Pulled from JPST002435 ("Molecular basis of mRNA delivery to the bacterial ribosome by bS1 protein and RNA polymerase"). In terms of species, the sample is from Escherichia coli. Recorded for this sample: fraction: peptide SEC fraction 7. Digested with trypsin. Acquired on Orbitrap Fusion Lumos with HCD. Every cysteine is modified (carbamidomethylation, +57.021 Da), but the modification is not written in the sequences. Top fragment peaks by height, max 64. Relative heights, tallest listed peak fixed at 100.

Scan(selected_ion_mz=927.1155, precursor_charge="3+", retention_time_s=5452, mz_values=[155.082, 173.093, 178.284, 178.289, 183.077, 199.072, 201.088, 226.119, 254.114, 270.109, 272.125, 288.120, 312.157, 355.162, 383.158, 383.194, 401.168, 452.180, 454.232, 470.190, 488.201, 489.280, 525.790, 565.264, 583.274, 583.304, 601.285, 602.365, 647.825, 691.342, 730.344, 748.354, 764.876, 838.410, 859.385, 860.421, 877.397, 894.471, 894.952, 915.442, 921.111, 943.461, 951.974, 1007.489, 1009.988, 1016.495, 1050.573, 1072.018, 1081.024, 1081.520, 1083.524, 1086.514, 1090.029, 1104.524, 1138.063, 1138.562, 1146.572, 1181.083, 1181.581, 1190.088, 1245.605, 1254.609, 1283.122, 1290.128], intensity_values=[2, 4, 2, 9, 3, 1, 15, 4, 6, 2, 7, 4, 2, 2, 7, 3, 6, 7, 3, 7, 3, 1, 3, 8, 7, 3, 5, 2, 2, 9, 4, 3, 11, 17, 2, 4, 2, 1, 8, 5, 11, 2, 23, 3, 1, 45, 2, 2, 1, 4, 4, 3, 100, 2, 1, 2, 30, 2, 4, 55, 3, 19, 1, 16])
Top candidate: unidentified
Precursor neutral mass: 2778.325 Da